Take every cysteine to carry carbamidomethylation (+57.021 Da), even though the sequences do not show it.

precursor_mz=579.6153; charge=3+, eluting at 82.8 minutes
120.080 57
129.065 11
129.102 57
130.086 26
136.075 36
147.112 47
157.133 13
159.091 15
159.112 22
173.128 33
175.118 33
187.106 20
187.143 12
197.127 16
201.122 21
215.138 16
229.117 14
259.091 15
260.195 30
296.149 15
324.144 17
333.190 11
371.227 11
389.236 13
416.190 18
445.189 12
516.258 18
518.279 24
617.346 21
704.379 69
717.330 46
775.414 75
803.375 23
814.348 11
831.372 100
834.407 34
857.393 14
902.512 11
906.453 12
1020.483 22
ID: DRMLSNNMASVEELK
Probability: 0.99
Mods: none
Formula: C70H121N21O26S2
Calculated monoisotopic mass: 1735.8233 Da
Precursor mass error: +0.4 ppm
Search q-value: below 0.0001
Protein: Pyruvate dehydrogenase E1 component subunit alpha (pdha1a, A0A671TQF2)
Measured neutral mass: 1735.824 Da
Residues the ladder does not order: D1-L4, S5-N6
Matched peaks:
* 129.102 = y1-18
* 130.086 = y1-17
* 147.112 = y1
* 159.112 = internal SV-28
* 173.128 = internal LS-28
* 187.106 = internal SV
* 201.122 = internal LS
* 229.117 = internal VE
* 259.091 = internal EE
* 260.195 = y2
* 371.227 = y3-18
* 389.236 = y3
* 416.190 = b7(2+)
* 445.189 = internal SVEE
* 516.258 = b4
* 518.279 = y4
* 617.346 = y5
* 704.379 = y6
* 717.330 = b6
* 775.414 = y7
* 803.375 = a7
* 814.348 = b7-17
* 831.372 = b7
* 906.453 = y8

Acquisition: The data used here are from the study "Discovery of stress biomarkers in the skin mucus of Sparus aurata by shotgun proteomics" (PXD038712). In terms of species, the sample is from Sparus aurata. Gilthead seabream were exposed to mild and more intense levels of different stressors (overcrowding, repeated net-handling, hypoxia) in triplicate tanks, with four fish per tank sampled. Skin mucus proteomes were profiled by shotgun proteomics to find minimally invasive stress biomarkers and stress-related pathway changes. Skin mucus diluted, solubilised with DTT/EDTA buffer, cleaned up with a 2D clean-up kit, SP3 preparation, trypsin/LysC digestion; nanoLC C18 (50 cm) on Q Exactive, positive DDA top-10 HCD. Recorded for this sample: material: skin mucus; treatment: repeated net-handling. The digestion used trypsin. For these measurements the instrument was Q Exactive.